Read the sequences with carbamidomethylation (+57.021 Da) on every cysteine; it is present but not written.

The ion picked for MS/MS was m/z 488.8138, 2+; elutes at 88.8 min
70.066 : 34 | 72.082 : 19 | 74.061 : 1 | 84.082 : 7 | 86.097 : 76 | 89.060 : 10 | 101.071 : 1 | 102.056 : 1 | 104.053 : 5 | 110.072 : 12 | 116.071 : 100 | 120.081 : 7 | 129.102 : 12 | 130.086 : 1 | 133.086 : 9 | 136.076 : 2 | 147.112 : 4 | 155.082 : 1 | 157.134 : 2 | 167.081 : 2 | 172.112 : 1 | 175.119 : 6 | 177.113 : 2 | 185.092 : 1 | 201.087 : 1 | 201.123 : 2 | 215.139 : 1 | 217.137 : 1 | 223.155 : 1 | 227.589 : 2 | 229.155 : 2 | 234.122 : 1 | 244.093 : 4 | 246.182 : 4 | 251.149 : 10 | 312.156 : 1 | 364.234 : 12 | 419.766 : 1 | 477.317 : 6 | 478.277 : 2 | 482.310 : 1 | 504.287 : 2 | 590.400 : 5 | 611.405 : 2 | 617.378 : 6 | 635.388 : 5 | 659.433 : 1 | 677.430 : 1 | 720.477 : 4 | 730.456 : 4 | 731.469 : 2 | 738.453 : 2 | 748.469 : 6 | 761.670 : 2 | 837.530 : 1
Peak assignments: 116.071 (y1+) | 229.155 (y2+) | 251.149 (b2+) | 364.234 (b3+) | 477.317 (b4+) | 590.400 (b5+) | 677.430 (b6+) | 748.469 (b7+) | 730.456 (b7-H2O+) | 223.155 (a2+) | 720.477 (a7+) | 201.123 (internal LS) | 70.066 (immonium P) | 86.097 (immonium L/I) | 110.072 (immonium H)
Best hit: LHLLLSALP (high)
Formula: C47H81N11O11 | Precursor mass error: +1.4 ppm | Backbone bonds with an ion: 7 of 8 | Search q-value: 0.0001 | Taxon: Myxococcus xanthus | Measured neutral mass: 975.613 Da | Order not shown by the fragments: L1-H2

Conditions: The biological source of the sample is Myxococcus xanthus DK 1622. Sample details: strain: DK1622 derivative. Digestion: trypsin. Instrument: Q Exactive.